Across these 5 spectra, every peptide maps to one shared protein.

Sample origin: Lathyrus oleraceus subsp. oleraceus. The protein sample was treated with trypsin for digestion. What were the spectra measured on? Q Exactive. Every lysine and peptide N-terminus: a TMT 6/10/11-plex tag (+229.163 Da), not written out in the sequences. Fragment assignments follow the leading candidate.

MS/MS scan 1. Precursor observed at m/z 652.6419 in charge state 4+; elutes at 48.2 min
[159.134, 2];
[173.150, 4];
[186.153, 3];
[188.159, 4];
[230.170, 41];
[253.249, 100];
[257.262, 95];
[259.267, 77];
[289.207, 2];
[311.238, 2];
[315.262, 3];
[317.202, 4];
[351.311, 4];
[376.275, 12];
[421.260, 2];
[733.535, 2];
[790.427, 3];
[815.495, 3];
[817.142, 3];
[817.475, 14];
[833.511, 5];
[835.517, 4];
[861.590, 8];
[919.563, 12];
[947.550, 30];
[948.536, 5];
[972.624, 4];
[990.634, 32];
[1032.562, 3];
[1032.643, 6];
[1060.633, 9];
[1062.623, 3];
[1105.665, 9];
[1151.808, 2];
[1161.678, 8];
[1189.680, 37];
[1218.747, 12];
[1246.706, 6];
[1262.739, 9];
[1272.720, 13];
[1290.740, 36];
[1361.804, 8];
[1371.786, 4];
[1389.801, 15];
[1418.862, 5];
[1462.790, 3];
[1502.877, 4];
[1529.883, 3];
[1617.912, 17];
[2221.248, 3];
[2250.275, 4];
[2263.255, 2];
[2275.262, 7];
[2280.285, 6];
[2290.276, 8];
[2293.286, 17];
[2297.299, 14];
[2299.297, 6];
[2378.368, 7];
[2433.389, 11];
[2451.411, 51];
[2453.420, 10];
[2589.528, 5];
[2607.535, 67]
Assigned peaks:
m/z 376.275: y1 +K
m/z 733.535: y2 +K
m/z 861.590: y3 +Q
m/z 990.634: y4 +E
m/z 1105.665: y5 +D
m/z 1218.747: y6 +L
m/z 1418.862: y8 +TV
m/z 317.202: b1 +S
m/z 947.550: b5
m/z 1060.633: b6 +L
m/z 1189.680: b7 +E
m/z 1290.740: b8 +T
m/z 1389.801: b9 +V
m/z 1502.877: b10 +L
m/z 1617.912: b11 +D
m/z 972.624: y4-H2O
m/z 1529.883: y9-H2O
m/z 1272.720: b8-H2O
m/z 1371.786: b9-H2O
m/z 289.207: a1
m/z 919.563: a5
m/z 1032.643: a6
m/z 1262.739: a8
m/z 1361.804: a9
m/z 2607.535: prec
m/z 230.170: cleaved tag
Putative peptide: SSKGELETVLDEQKK - high, 99%

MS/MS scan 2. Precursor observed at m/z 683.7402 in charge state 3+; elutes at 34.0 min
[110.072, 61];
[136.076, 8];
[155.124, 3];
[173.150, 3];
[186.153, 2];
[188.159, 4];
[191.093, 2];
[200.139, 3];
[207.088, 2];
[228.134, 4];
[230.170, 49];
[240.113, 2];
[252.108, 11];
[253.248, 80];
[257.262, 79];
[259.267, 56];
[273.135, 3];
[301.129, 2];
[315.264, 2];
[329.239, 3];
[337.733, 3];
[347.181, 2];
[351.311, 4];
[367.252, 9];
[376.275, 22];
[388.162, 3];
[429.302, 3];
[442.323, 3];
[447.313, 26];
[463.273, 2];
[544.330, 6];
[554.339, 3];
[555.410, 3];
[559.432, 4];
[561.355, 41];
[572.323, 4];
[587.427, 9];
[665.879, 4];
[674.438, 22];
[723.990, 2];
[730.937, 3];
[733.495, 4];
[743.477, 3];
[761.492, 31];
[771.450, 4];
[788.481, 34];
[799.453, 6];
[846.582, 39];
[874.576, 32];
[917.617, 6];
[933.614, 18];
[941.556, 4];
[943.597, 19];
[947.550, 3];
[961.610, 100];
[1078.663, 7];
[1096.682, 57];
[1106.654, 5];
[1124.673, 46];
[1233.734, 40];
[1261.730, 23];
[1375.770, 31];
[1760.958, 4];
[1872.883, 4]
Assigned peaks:
m/z 376.275: y1 +K
m/z 447.313: y2 +A
m/z 561.355: y3 +N
m/z 674.438: y4 +I
m/z 788.481: y5 +N
m/z 463.273: y6 2+ +H
m/z 587.427: b1 +K
m/z 337.733: b2 2+ +S
m/z 761.492: b3 +S
m/z 874.576: b4 +I
m/z 961.610: b5 +S
m/z 1124.673: b6 +Y
m/z 1261.730: b7 +H
m/z 1375.770: b8 +N
m/z 429.302: y2-H2O
m/z 544.330: y3-NH3
m/z 771.450: y5-NH3
m/z 743.477: b3-H2O
m/z 943.597: b5-H2O
m/z 1106.654: b6-H2O
m/z 559.432: a1
m/z 733.495: a3
m/z 846.582: a4
m/z 933.614: a5
m/z 1096.682: a6
m/z 1233.734: a7
m/z 200.139: int NI-CO
m/z 228.134: int NI
m/z 252.108: int HN
m/z 273.135: int YH-CO
m/z 301.129: int YH
m/z 388.162: int SYH
m/z 110.072: H immonium
m/z 136.076: Y immonium
m/z 230.170: cleaved tag
Putative peptide: KSSISYHNINAK - high, 99%

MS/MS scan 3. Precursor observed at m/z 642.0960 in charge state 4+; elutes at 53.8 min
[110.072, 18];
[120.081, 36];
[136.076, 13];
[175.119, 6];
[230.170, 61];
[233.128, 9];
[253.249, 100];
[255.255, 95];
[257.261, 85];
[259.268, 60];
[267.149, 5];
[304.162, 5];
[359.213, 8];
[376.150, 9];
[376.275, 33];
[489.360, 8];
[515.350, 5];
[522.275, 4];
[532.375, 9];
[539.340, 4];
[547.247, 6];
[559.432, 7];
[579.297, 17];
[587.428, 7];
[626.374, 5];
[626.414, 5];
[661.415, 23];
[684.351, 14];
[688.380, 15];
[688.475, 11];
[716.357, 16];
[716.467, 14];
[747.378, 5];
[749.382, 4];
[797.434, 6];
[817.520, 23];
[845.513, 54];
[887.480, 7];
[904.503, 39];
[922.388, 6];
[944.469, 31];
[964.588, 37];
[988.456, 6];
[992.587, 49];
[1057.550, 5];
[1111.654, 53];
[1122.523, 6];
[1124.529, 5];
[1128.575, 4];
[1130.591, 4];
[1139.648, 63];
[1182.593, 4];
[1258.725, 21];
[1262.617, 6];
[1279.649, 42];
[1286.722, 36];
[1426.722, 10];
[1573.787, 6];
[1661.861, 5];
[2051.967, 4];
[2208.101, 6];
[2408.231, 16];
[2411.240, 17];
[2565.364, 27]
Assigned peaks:
m/z 376.275: y1 +K
m/z 532.375: y2 +R
m/z 661.415: y3 +E
m/z 904.503: y5 +NE
m/z 1182.593: y7 +YD
m/z 1279.649: y8 +P
m/z 1426.722: y9 +F
m/z 1573.787: y10 +F
m/z 587.428: b1 +K
m/z 716.467: b2 +E
m/z 845.513: b3 +E
m/z 992.587: b4 +F
m/z 1139.648: b5 +F
m/z 1286.722: b6 +F
m/z 1661.861: b9 +PYD
m/z 515.350: y2-NH3
m/z 887.480: y5-NH3
m/z 1262.617: y8-NH3
m/z 944.469: b11-NH3 2+
m/z 559.432: a1
m/z 688.475: a2
m/z 817.520: a3
m/z 964.588: a4
m/z 1111.654: a5
m/z 1258.725: a6
m/z 2565.364: prec
m/z 376.150: int PYD
m/z 120.081: F immonium
m/z 136.076: Y immonium
m/z 230.170: cleaved tag
Putative peptide: KEEFFFPYDNEERK - high, 99%

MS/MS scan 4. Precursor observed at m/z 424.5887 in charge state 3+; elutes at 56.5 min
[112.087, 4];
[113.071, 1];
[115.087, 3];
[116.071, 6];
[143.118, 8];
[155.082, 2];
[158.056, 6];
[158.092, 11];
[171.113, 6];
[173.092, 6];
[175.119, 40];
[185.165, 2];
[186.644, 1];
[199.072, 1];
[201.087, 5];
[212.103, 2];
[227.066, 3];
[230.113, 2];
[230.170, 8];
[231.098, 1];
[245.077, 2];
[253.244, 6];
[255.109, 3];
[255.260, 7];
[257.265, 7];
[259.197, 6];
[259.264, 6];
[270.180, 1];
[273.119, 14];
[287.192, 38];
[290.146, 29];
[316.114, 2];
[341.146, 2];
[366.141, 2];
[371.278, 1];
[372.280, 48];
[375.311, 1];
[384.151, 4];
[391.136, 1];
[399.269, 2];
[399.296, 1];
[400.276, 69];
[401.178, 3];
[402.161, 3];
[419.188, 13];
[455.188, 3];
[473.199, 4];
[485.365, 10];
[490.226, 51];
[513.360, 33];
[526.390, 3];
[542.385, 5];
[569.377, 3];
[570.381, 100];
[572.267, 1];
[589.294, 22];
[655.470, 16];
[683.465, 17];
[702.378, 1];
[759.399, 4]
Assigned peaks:
m/z 175.119: y1 +R
m/z 290.146: y2 +D
m/z 419.188: y3 +E
m/z 490.226: y4 +A
m/z 589.294: y5 +V
m/z 702.378: y6 +L
m/z 759.399: y7 +G
m/z 287.192: b1 +G
m/z 400.276: b2 +I
m/z 513.360: b3 +I
m/z 570.381: b4 +G
m/z 683.465: b5 +L
m/z 158.092: y1-NH3
m/z 273.119: y2-NH3
m/z 401.178: y3-H2O
m/z 402.161: y3-NH3
m/z 473.199: y4-NH3
m/z 572.267: y5-NH3
m/z 259.197: a1
m/z 372.280: a2
m/z 485.365: a3
m/z 542.385: a4
m/z 655.470: a5
m/z 143.118: int IG-CO
m/z 171.113: int IG
m/z 173.092: int AE-CO
m/z 201.087: int AE
m/z 227.066: int ED-H2O
m/z 245.077: int ED
m/z 270.180: int GLV
m/z 316.114: int AED
m/z 112.087: R-NH3 immonium
m/z 230.170: cleaved tag
Putative peptide: GIIGLVAEDR - high, 99%

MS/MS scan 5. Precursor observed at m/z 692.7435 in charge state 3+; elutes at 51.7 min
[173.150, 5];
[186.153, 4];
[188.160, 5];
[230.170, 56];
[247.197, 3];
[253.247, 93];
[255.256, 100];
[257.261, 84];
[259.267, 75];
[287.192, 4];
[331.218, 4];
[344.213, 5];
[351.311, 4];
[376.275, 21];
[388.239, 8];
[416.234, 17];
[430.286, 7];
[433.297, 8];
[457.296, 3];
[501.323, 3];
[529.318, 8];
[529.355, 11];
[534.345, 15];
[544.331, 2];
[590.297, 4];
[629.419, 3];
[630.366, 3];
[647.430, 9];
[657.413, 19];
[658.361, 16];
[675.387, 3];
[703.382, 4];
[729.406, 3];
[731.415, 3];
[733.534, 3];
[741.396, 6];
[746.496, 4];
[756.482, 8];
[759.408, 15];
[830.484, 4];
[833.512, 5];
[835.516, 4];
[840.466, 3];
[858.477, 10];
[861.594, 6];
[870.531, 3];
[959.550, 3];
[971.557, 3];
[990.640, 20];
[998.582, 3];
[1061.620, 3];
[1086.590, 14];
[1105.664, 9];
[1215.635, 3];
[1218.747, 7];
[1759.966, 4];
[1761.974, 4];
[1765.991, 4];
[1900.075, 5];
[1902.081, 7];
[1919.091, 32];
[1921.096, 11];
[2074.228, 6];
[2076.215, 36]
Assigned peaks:
m/z 376.275: y1 +K
m/z 733.534: y2 +K
m/z 861.594: y3 +Q
m/z 990.640: y4 +E
m/z 1105.664: y5 +D
m/z 1218.747: y6 +L
m/z 287.192: b1 +G
m/z 416.234: b2 +E
m/z 529.318: b3 +L
m/z 658.361: b4 +E
m/z 759.408: b5 +T
m/z 858.477: b6 +V
m/z 971.557: b7 +L
m/z 1086.590: b8 +D
m/z 1215.635: b9 +E
m/z 544.331: y5-H2O 2+
m/z 741.396: b5-H2O
m/z 840.466: b6-H2O
m/z 388.239: a2
m/z 501.323: a3
m/z 630.366: a4
m/z 731.415: a5
m/z 830.484: a6
m/z 2076.215: prec
m/z 230.170: cleaved tag
Putative peptide: GELETVLDEQKK - high, 99%

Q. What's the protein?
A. p54 protein (p54, O49927, Pisum sativum).

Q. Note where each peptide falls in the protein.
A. GIIGLVAEDR (159-168), SSKGELETVLDEQKK (246-260), GELETVLDEQKK (249-260), KSSISYHNINAK (376-387), KEEFFFPYDNEERK (462-475).

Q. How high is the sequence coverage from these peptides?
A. They cover 51 of 483 residues (11%).